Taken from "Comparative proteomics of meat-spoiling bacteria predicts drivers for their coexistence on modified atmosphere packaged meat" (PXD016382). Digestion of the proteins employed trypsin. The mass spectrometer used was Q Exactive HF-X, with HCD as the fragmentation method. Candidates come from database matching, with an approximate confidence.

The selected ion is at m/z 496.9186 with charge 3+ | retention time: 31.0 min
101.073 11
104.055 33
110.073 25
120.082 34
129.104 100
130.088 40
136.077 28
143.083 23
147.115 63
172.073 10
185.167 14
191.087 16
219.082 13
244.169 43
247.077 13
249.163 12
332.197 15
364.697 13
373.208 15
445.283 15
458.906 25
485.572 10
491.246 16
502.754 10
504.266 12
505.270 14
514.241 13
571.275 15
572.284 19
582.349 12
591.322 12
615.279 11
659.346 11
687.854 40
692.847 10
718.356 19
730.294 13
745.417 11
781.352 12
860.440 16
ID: NGGQKFEHEMAIK - 99%
Error: +10.0 ppm
Bond coverage: 8 of 12
Neutral mass: 1487.734 Da
Peak labels:
immonium Q 101.073
immonium M 104.055
immonium H 110.073
immonium F 120.082
y1-H2O 129.104
y1-NH3 130.088
y1 147.115
b2 172.073
y6++ 364.697
y12+++ 458.906
p-NH3+++ 491.246
y8++ 502.754
b9++ 514.241
y5 591.322
b11++ 615.279
y11++ 659.346
y12++ 687.854